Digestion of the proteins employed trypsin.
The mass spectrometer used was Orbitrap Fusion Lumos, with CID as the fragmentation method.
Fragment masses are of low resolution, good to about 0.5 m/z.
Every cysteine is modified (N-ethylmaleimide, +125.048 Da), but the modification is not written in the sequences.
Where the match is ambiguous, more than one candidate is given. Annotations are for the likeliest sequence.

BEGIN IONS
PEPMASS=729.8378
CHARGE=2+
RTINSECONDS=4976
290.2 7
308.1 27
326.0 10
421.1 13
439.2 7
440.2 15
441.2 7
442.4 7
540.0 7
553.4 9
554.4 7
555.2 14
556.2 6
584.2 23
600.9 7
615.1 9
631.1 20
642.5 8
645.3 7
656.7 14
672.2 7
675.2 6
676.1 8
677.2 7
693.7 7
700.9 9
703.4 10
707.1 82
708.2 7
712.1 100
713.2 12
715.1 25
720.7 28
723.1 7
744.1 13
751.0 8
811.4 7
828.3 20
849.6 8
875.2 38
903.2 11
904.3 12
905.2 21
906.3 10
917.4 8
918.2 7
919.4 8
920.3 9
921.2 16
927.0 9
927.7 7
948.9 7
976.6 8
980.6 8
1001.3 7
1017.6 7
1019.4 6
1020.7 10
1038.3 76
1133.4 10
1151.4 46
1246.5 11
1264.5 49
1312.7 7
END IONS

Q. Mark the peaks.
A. 308.1 b(3), 421.1 b(4), 584.2 b(5), 631.1 y(3), 715.1 b(6), 720.7 precursor-H2O++, 744.1 y(4), 828.3 b(7), 875.2 y(5), 1038.3 y(6), 1133.4 y(7)-H2O, 1151.4 y(7), 1264.5 y(8)

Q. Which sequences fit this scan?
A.
* GHLLYMLCCR	almost certain